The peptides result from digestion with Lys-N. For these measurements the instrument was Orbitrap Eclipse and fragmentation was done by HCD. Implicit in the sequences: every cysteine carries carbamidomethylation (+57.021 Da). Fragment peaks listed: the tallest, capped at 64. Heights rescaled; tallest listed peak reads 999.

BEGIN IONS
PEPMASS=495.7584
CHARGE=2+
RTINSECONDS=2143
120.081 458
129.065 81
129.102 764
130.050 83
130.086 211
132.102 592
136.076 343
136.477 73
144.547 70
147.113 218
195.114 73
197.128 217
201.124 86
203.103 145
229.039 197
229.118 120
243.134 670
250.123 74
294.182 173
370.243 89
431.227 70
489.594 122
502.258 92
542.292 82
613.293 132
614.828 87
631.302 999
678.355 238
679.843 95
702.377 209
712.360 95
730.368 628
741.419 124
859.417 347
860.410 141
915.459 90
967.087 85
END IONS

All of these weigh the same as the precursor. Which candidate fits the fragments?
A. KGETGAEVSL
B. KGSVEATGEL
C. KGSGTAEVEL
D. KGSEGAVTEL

Option: C; peptide: KGSGTAEVEL. b and y ions matched in the spectrum: 2 for A, 3 for B, 6 for C and 3 for D.

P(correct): 0.99
Fragment matches: {"631.302": "b7+", "243.134": "y2-H2O+", "730.368": "b8+", "132.102": "y1+", "859.417": "b9+", "702.377": "a8+", "613.293": "b7-H2O+", "229.118": "int(EV)", "712.360": "b8-H2O+", "502.258": "b6+", "201.124": "int(EV-CO)", "542.292": "y5-H2O+", "431.227": "b5+"}